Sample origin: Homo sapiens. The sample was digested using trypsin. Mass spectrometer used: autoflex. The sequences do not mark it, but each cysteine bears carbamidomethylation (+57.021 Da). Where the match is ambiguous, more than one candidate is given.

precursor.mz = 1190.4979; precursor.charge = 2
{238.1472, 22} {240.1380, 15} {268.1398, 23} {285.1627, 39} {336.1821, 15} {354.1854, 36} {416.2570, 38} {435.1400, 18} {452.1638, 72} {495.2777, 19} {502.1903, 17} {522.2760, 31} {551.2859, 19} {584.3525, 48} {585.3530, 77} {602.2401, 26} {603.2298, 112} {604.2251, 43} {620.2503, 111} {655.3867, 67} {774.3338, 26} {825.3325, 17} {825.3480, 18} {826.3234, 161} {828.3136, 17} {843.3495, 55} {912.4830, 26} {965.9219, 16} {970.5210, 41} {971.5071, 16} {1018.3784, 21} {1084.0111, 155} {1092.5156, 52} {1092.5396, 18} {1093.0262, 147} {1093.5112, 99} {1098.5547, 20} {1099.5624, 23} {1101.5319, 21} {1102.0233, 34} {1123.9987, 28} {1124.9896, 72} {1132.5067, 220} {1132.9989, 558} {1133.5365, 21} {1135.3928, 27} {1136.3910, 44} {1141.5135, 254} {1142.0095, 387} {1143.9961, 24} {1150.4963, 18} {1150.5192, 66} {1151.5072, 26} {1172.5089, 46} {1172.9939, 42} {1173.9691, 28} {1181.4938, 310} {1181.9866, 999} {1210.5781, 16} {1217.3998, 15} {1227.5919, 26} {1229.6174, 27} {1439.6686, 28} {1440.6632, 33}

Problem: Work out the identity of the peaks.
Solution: 416.2570 y(4) | 584.3525 y(6) | 655.3867 y(7) | 912.4830 y(10) | 1098.5547 y(12) | 1227.5919 y(13) | 1439.6686 y(15) | 285.1627 b(2) | 452.1638 b(3) | 620.2503 b(5) | 774.3338 b(7) | 1018.3784 b(20)++ | 1210.5781 y(13)-NH3 | 268.1398 b(2)-NH3 | 354.1854 b(3)-H3PO4 | 435.1400 b(3)-NH3 | 522.2760 b(5)-H3PO4 | 602.2401 b(5)-H2O | 603.2298 b(5)-NH3 | 843.3495 b(8)-H3PO4 | 1135.3928 b(10)-H2O | 1136.3910 b(10)-NH3 | 1141.5135 prec-H3PO4++ | 1181.4938 prec-H2O++ | 1181.9866 prec-NH3++ | 1099.5624 y(12) iso1 | 1142.0095 prec-H3PO4++ iso1 | 1440.6632 y(15) iso1

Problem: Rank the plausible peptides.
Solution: QRS[Phospho]PAPGS[Phospho]PDEEGGAEAPAAGIR
ID confidence: 99%
Not ruled out: none found

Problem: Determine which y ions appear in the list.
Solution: y4, y6, y7, y10, y12, y13 and y15.